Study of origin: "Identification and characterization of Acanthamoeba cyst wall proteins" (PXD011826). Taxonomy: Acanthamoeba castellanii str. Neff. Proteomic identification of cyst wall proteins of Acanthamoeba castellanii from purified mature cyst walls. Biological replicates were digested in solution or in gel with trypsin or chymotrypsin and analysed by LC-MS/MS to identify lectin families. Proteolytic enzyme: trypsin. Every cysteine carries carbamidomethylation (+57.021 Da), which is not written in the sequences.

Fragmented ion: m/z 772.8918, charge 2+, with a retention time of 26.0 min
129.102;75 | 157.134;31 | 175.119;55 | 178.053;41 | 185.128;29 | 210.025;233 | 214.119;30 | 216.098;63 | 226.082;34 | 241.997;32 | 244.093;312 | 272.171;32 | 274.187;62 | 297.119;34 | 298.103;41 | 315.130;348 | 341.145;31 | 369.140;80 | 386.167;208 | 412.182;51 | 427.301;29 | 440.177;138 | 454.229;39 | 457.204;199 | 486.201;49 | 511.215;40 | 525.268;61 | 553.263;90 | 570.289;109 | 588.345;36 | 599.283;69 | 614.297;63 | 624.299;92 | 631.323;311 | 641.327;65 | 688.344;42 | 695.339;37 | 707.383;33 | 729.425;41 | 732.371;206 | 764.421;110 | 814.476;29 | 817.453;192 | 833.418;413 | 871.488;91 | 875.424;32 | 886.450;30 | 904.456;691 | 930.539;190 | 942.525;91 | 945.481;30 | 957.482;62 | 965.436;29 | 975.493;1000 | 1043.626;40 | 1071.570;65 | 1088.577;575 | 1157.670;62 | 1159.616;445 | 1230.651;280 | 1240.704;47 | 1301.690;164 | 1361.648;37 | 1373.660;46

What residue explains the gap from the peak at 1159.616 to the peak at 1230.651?
Here the gap is 71.035, a match for alanine (A) with its residue mass of 71.037.

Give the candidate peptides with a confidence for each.
NEAAALAATTPMERV
Match probability: 0.99

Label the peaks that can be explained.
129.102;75 n/a | 157.134;31 int AL-CO | 175.119;55 n/a | 178.053;41 n/a | 185.128;29 int AL | 210.025;233 n/a | 214.119;30 int AAA | 216.098;63 a2 | 226.082;34 b2-H2O | 241.997;32 n/a | 244.093;312 b2 | 272.171;32 n/a | 274.187;62 y2 | 297.119;34 b3-H2O | 298.103;41 b3-NH3 | 315.130;348 b3 | 341.145;31 n/a | 369.140;80 b4-NH3 | 386.167;208 b4 | 412.182;51 n/a | 427.301;29 n/a | 440.177;138 b5-NH3 | 454.229;39 n/a | 457.204;199 b5 | 486.201;49 n/a | 511.215;40 n/a | 525.268;61 n/a | 553.263;90 b6-NH3 | 570.289;109 b6 | 588.345;36 n/a | 599.283;69 n/a | 614.297;63 y5-NH3 | 624.299;92 b7-NH3 | 631.323;311 y5 | 641.327;65 b7 | 688.344;42 n/a | 695.339;37 b8-NH3 | 707.383;33 n/a | 729.425;41 n/a | 732.371;206 y6 | 764.421;110 n/a | 814.476;29 n/a | 817.453;192 n/a | 833.418;413 y7 | 871.488;91 n/a | 875.424;32 n/a | 886.450;30 y8-H2O | 904.456;691 y8 | 930.539;190 n/a | 942.525;91 n/a | 945.481;30 n/a | 957.482;62 y9-H2O | 965.436;29 n/a | 975.493;1000 y9 | 1043.626;40 n/a | 1071.570;65 n/a | 1088.577;575 y10 | 1157.670;62 n/a | 1159.616;445 y11 | 1230.651;280 y12 | 1240.704;47 n/a | 1301.690;164 y13 | 1361.648;37 n/a | 1373.660;46 n/a

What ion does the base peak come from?
The annotation at m/z 975.493 is y9, which stands for the last 9 residues (AATTPMERV), charge 1+.

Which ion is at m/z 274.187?
The ion at m/z 274.187 is y2, corresponding to the last 2 residues (RV), charge 1+.